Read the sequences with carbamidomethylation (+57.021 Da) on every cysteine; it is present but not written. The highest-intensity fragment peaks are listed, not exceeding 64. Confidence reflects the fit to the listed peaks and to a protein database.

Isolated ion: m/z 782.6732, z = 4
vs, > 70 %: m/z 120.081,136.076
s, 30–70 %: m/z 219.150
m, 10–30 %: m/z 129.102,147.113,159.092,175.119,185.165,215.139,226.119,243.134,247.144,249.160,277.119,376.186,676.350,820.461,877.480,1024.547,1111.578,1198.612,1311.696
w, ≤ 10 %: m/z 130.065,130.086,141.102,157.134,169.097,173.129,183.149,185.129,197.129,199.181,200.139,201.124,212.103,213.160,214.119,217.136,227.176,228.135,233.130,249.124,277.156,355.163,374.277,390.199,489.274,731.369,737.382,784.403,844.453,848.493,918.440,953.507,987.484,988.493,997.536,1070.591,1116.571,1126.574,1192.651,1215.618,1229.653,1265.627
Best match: VFELVSANIDKPAGVYLLSSFGPSFDVKK [good]
Mass error: -0.1 ppm; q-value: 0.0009; Precursor neutral mass: 3126.664 Da
Peak labels: imm. F at 120.08; y1-H2O at 129.10; y1-NH3 at 130.09; imm. Y at 136.08; PA-CO internal at 141.10; y1 at 147.11; PA internal at 169.10; LS-CO internal at 173.13; LV-CO internal at 185.17; LL-CO internal at 199.18; NI-CO internal at 200.14; LS internal at 201.12; LV internal at 213.16; EL-CO internal at 215.14; a2 at 219.15; PAG internal at 226.12; LL internal at 227.18; NI internal at 228.14; EL internal at 243.13; b2 at 247.14; FE-CO internal at 249.12; YL-CO internal at 249.16; FE internal at 277.12; YL internal at 277.16; y3 at 374.28; b3 at 376.19; b4 at 489.27; y7 at 820.46; y8 at 877.48; y9 at 1024.55; y10 at 1111.58; y11 at 1198.61; y12 at 1311.70

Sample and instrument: The peptides come from proteins digested with trypsin. Spectra were acquired by HCD fragmentation; the instrument was Q Exactive HF.